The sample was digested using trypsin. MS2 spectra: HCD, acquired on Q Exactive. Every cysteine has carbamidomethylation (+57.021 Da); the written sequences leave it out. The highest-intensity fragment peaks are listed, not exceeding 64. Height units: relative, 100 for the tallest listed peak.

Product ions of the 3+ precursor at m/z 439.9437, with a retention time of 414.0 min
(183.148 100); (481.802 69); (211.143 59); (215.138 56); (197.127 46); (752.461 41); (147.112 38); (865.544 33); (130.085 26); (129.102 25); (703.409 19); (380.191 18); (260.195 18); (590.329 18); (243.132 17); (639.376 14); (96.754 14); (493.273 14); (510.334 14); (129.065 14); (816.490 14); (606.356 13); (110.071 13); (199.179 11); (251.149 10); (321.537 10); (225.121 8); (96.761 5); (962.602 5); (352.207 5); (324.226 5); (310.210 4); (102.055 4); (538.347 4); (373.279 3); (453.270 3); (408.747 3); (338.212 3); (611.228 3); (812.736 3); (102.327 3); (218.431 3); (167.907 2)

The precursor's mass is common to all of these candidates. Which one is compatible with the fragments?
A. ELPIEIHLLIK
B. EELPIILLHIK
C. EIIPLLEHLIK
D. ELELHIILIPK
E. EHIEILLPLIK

Option: C; peptide: EIIPLLEHLIK. The number of matched b and y ions is 7 for A, 3 for B, 12 for C, 3 for D and 4 for E.

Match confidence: secure, 99%
Peaks accounted for: a1 = 102.055, imm(H) = 110.071, y1-H2O = 129.102, y1-NH3 = 130.085, y1 = 147.112, IP-CO internal = 183.148, IP internal = 211.143, a2 = 215.138, b2-H2O = 225.121, b2 = 243.132, HL internal = 251.149, y2 = 260.195, y8^3 = 321.537, IIP internal = 324.226, y3 = 373.279, LEH internal = 380.191, b4 = 453.270, y8^2 = 481.802, LLEH internal = 493.273, y4 = 510.334, y9^2 = 538.347, PLLEH internal = 590.329, y5 = 639.376, PLLEHL internal = 703.409, y6 = 752.461, y7 = 865.544, y8 = 962.602